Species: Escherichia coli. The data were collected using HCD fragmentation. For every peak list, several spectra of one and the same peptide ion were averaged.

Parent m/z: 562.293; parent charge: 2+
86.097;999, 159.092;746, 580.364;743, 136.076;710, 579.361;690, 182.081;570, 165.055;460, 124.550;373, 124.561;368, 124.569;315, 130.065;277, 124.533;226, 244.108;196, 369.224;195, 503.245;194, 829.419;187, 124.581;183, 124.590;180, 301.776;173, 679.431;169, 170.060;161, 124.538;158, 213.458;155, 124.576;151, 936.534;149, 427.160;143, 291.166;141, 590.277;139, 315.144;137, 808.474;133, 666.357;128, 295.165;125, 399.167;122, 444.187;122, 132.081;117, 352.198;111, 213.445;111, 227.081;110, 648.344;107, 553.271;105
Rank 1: LTNHSLYLY - very high, 99%
Modifications: none; Calculated monoisotopic mass: 1122.5710 Da; Matched intensity: 28%; Bond coverage: 4 of 8
Labelled peaks: [(86.097, "immonium L/I"), (136.076, "immonium Y"), (182.081, "y1"), (829.419, "b7"), (666.357, "b6"), (295.165, "y2"), (648.344, "b6-H2O"), (553.271, "b5")]